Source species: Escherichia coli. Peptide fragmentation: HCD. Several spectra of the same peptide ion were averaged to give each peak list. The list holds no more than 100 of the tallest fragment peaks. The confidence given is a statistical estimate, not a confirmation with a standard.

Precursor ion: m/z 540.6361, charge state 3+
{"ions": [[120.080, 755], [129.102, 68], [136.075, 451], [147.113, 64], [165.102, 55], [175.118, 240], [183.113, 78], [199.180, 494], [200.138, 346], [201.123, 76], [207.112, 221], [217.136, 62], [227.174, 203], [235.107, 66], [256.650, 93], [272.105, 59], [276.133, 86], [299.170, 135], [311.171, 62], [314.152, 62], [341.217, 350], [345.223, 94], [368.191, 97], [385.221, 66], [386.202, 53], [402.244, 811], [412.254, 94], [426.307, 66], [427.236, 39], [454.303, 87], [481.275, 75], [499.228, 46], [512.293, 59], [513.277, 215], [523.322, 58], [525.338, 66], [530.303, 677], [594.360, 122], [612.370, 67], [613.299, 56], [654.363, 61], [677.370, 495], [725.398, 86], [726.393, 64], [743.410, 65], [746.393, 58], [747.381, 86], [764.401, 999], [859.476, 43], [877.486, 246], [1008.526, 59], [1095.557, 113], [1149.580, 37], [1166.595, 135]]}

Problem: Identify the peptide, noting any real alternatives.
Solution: IINIASMLSFQGGIR
Probability: 0.99
Not ruled out: nothing close

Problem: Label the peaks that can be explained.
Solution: 120.080 -> immonium F, 175.118 -> y1, 183.113 -> int LS-H2O, 199.180 -> a2, 201.123 -> int LS, 207.112 -> int SF-CO, 227.174 -> b2, 235.107 -> int SF, 276.133 -> int FQ, 299.170 -> int NIA, 341.217 -> b3, 345.223 -> y3, 385.221 -> y4-NH3, 386.202 -> int NIAS, 402.244 -> y4, 412.254 -> int INIA, 426.307 -> a4, 427.236 -> y12+++, 454.303 -> b4, 513.277 -> y5-NH3, 525.338 -> b5, 530.303 -> y5, 594.360 -> b6-H2O, 612.370 -> b6, 677.370 -> y6, 725.398 -> b7-H2O, 726.393 -> b7-H2O M+1, 743.410 -> b7, 746.393 -> y7-H2O, 747.381 -> y7-NH3, 764.401 -> y7, 859.476 -> y8-H2O, 877.486 -> y8, 1008.526 -> y9, 1095.557 -> y10, 1166.595 -> y11